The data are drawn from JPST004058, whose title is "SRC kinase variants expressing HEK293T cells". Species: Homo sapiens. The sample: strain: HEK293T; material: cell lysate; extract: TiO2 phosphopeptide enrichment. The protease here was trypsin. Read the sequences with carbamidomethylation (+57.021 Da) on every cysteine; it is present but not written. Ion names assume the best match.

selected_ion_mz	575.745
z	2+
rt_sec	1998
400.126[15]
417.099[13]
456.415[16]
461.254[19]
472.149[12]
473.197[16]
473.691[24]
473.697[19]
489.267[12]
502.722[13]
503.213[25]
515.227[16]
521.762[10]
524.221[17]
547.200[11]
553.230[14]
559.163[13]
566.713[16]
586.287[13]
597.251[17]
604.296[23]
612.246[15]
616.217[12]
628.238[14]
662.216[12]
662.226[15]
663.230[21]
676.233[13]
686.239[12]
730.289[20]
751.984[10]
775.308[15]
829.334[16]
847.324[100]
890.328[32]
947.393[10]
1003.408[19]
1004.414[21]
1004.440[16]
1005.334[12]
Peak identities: 489.27 -> y4, 604.30 -> y5, 847.32 -> y6, 473.70 -> y7++, 1003.41 -> y8, 547.20 -> b4, 662.23 -> b5, 775.31 -> b6, 890.33 -> b7, 586.29 -> y5-H2O, 400.13 -> GVY[Phospho] internal, 472.15 -> Y[Phospho]DI internal, 1004.41 -> y8 isotope
Top candidate: FGVY[Phospho]DIDNK
Assignment confidence: near certain, 99%
Runners-up: nothing close
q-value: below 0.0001; Taxon: Homo sapiens; Residues whose order the peaks leave open: N8-K9